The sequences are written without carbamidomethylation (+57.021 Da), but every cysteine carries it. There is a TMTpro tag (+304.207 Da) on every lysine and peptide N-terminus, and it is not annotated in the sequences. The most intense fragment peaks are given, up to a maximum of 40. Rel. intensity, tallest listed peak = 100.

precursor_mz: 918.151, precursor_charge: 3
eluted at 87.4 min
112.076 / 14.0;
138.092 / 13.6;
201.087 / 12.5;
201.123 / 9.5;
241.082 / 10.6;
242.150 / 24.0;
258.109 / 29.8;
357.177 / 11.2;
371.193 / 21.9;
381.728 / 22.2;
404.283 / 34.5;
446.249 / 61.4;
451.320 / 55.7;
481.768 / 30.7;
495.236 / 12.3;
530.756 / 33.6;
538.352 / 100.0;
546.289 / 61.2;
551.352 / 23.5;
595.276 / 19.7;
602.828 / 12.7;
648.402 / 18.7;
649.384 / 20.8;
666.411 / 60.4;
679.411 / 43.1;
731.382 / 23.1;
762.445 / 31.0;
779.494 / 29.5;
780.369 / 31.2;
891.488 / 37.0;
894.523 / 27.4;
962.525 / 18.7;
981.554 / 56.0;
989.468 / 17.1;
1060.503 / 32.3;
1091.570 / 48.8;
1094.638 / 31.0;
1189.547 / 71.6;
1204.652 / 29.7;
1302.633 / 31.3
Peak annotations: 451.320 [y1 +K], 538.352 [y2 +S], 666.411 [y3 +Q], 779.494 [y4 +L], 894.523 [y5 +D], 981.554 [y6 +S], 1094.638 [y7 +I], 404.283 [b1 +V], 551.352 [b2 +F], 679.411 [b3 +Q], 989.468 [b5 +T[Phospho]E], 1060.503 [b6 +A], 1189.547 [b7 +E], 1302.633 [b8 +L], 648.402 [y3-H2O], 649.384 [y3-NH3], 762.445 [b4-H3PO4], 891.488 [b5-H3PO4], 962.525 [b6-H3PO4], 1091.570 [b7-H3PO4], 1204.652 [b8-H3PO4], 201.087 [EA internal], 201.123 [IS internal], 242.150 [LQ internal], 258.109 [QE internal], 357.177 [QEV internal], 371.193 [ELQ internal]
First choice: VFQT[Phospho]EAELQEVISDLQSK
Estimated probability: 99%
Formula: C106[13C]14H197N24[15N]4O42P
Bonds covered: 14 of 17
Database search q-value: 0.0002
Source protein: DNA repair protein RAD50 (RAD50, Q92878)
Protein's organism: Homo sapiens

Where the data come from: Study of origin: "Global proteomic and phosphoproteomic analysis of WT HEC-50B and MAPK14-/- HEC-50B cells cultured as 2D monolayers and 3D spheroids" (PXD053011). Species: Homo sapiens. Digestion of the proteins employed trypsin. Mass spectrometer: Orbitrap Exploris 480. Fragmentation method: HCD.